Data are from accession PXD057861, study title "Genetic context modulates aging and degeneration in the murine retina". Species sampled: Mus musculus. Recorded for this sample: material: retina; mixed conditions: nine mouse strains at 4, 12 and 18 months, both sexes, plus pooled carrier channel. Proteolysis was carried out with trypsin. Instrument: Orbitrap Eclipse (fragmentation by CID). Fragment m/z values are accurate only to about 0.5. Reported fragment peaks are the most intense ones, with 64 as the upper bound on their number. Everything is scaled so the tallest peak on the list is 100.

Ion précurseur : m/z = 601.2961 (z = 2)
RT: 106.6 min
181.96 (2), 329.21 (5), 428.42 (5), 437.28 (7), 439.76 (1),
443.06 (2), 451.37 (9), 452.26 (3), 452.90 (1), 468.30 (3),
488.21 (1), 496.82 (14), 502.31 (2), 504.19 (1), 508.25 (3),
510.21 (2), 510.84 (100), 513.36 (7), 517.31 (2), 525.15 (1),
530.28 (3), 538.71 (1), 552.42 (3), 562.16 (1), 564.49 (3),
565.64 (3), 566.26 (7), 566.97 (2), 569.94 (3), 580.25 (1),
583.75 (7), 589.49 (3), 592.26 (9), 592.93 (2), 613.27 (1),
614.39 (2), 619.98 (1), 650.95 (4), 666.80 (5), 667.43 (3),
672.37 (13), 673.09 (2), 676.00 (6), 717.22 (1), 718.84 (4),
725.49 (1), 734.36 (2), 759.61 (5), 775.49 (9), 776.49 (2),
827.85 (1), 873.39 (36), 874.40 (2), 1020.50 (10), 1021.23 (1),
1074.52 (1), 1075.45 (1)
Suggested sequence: [TMTpro]-YGFSNFY
Est. probability: 0.99
Runners-up: nothing close
Modified residues: a TMTpro tag on the N-terminus | Calculated monoisotopic mass: 1200.5776 Da | Error: +0.0 ppm | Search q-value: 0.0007 | Protein: Keratin-associated protein 19-1 (Krtap19-1, Q925H2) | Species: Mus musculus | Observed mass: 1200.578 Da | Stretches of unproven order: G2-F3, S4-N5
Matched peaks: y_2 at 329.21, b_1 at 468.30, b_2-NH3 at 508.25, y_4-NH3 at 513.36, y_4 at 530.28, parent-H2O 2+ at 592.26, b_3 at 672.37, y_6 at 734.36, b_5 at 873.39, b_5 13C at 874.40, b_6 at 1020.50